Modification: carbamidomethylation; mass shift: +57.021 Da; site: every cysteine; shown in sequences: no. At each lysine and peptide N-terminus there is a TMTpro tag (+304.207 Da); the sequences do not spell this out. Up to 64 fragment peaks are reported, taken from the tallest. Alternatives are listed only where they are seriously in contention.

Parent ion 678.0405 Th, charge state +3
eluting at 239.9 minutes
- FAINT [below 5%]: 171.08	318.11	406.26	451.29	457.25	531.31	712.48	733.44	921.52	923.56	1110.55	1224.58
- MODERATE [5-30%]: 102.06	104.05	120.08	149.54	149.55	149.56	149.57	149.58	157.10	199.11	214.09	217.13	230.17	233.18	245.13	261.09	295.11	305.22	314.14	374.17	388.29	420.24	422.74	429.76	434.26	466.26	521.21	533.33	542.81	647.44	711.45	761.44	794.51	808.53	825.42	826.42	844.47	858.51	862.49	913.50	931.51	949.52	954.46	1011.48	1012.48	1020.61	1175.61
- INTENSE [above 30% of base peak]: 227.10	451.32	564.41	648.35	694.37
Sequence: EPYMEGVNPFIK, probability 0.99
Modifications: only the fixed ones
Calculated mass: 2031.0996 Da
Share of listed intensity explained: 42%
Bond coverage: 10 of 11
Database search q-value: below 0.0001
Species: Mus musculus
Measured neutral mass: 2031.100 Da
Order not shown by the fragments: P9-F10
Assigned peaks:
102.06 E immonium
104.05 M immonium
120.08 F immonium
305.22 cleaved tag
318.11 int(MEG)
406.26 a1
434.26 b1
451.32 y1
521.21 int(PYME)
531.31 b2
564.41 y2
694.37 b3
808.53 y4
825.42 b4
954.46 b5
1011.48 b6
1012.48 b6 13C
1110.55 b7
1224.58 b8
Probably mixed in: DIDITSPEFM(+15.99)IK, 3+, precursor 678.37. Ions: b2 533.33, b3 648.35, b4 761.44, y4 858.51, b5 862.49, b6 949.52, b8 1175.61

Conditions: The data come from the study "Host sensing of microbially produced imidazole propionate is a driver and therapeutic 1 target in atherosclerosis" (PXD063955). The sample analysed here came from Mus musculus. Digestion protease: trypsin. Instrument = Orbitrap Fusion; fragmentation = HCD.